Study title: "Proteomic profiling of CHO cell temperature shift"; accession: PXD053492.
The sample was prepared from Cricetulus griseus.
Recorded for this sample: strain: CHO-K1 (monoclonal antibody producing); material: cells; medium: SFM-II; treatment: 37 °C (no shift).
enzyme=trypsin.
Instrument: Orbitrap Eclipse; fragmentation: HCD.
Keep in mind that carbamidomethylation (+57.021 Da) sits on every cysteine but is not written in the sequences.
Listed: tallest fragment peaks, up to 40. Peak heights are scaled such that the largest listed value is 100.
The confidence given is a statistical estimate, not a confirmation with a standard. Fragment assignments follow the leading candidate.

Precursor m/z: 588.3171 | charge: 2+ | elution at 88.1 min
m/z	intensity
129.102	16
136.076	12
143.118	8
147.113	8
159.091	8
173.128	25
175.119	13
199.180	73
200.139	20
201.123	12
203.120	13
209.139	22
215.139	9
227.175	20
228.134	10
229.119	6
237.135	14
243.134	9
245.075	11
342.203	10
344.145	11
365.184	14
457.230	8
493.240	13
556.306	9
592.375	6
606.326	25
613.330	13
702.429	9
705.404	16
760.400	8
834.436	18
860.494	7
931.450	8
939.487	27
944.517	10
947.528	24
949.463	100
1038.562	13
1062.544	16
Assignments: y1 = 147.113, y3 = 365.184, y4 = 493.240, y5 = 606.326, y7 = 834.436, y8 = 949.463, y9 = 1062.544, b2 = 227.175, b3 = 342.203, y1-18 = 129.102, y8-18 = 931.450, a2 = 199.180, int. LD-28 = 201.123, int. LD = 229.119, int. DE = 245.075, int. DEV = 344.145, int. LDEV = 457.230
Call: LLDEVIQSMK
ID confidence: high
Close rivals: none
Mods: none
Bond coverage: 7 of 9
Residues the ladder does not order: E4-V5, S8-M9